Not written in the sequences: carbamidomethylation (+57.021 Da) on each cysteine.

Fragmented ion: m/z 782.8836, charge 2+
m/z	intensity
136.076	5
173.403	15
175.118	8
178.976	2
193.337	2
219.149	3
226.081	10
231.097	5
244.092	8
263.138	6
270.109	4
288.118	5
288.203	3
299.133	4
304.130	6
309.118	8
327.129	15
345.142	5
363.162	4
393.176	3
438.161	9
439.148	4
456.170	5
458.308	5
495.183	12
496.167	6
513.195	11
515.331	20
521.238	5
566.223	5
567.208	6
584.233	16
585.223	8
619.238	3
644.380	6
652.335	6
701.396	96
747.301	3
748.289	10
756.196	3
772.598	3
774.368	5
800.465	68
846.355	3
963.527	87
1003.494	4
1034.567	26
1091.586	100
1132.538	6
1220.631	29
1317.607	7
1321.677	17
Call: ENTEGAYVGEGGLLR
Confidence in the match: 0.99
Modifications: none | Explained intensity: 79% | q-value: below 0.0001 | Species: Ferrimicrobium acidiphilum | Observed mass: 1563.753 Da | Order not fixed by the main ion series: E1-N2, G9-E10, G12-L13
Fragment annotation: 175.118 y1+; 288.203 y2+; 458.308 y4+; 515.331 y5+; 701.396 y7+; 800.465 y8+; 963.527 y9+; 1034.567 y10+; 1091.586 y11+; 1220.631 y12+; 1321.677 y13+; 244.092 b2+; 345.142 b3+; 652.335 y13-H2O++; 226.081 b2-H2O+; 327.129 b3-H2O+; 456.170 b4-H2O+; 513.195 b5-H2O+; 584.233 b6-H2O+; 747.301 b7-H2O+; 774.368 p-NH3++; 231.097 int TE; 263.138 int YV; 270.109 int TEG-H2O; 288.118 int TEG; 136.076 immonium Y

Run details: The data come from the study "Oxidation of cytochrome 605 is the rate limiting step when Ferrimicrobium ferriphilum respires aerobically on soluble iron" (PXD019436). The sample comes from Ferrimicrobium acidiphilum DSM 19497. Conditions of this sample: strain: DSM 19497; material: cells. For digestion, trypsin was used. Spectra were acquired by HCD fragmentation; the instrument was Orbitrap Fusion.